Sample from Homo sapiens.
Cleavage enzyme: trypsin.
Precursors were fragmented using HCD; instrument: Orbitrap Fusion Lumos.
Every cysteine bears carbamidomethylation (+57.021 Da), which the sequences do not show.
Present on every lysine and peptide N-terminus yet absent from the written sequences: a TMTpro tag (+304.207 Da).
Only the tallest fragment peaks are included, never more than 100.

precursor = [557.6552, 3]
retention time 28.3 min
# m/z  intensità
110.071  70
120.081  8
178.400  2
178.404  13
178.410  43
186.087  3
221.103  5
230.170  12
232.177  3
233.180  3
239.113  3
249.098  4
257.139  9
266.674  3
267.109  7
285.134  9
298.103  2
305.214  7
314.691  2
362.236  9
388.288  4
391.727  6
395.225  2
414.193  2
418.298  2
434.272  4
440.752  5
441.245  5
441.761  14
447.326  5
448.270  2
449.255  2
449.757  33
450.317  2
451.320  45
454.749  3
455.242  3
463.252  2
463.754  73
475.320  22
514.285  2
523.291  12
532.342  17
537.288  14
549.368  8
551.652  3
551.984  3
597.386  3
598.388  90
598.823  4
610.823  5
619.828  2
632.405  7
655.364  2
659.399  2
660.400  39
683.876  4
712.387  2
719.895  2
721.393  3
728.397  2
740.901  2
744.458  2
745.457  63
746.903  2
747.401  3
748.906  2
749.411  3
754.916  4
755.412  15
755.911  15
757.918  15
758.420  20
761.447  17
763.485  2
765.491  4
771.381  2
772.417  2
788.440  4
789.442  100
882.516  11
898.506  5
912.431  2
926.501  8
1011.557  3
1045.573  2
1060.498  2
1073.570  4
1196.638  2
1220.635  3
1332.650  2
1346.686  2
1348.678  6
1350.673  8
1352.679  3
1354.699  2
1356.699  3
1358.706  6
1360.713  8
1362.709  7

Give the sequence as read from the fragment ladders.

Precursor: m/z 557.6552; charge: 3+; neutral mass: 1669.944 Da.

The y series goes from the C-terminus, and its starting value is water plus a proton (19.018):
y1 451.320: +432.302 = K(+304.21)
y2 598.388: +147.068 = F
y3 745.457: +147.069 = F
y4 882.516: +137.059 = H
y5 1011.557: +129.041 = E
y7 1196.638: +185.081 = a gap (could be A + N, or G + Q, in either order)
Subtract the last y ion from the whole peptide (MH+): 474.31 = a gap (could be A + V, or G + L/I, after taking off the terminal +304.21, in either order)

b ions read from the N-terminal end; the starting point is a proton (1.007):
b1 362.236: +361.229 = G with the terminal +304.21
b2 475.320: +113.084 = L/I
b3 532.342: +57.022 = G
b4 660.400: +128.058 = Q
b5 789.442: +129.042 = E
b6 926.501: +137.059 = H
b7 1073.570: +147.069 = F
b8 1220.635: +147.065 = F
From the last b ion up to MH+ less water: 432.31 = K(+304.21)

matched_peptide = GIGQEHFFK; calculated_mass = 1669.944 Da. The steps do not tell L from I, so the letters chosen there are not shown by the ladders.

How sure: 99%
Peak identities: {"110.071": "H immonium", "120.081": "F immonium", "186.087": "internal GQ", "239.113": "internal EH-CO", "249.098": "internal EH-H2O", "257.139": "internal HF-CO", "267.109": "internal EH", "285.134": "internal HF", "305.214": "tag ion", "362.236": "b1+", "441.761": "y4++", "447.326": "a2+", "451.320": "y1+", "454.749": "b6-H2O++", "455.242": "b6-NH3++", "463.754": "b6++", "475.320": "b2+", "532.342": "b3+", "537.288": "b7++", "551.652": "precursor-H2O+++", "551.984": "precursor-NH3+++", "598.388": "y2+", "598.823": "y7++", "610.823": "b8++", "632.405": "a4+", "655.364": "y8++", "660.400": "b4+", "745.457": "y3+", "761.447": "a5+", "772.417": "b5-NH3+", "789.442": "b5+", "882.516": "y4+", "898.506": "a6+", "926.501": "b6+", "1011.557": "y5+", "1045.573": "a7+", "1073.570": "b7+", "1196.638": "y7+", "1220.635": "b8+"}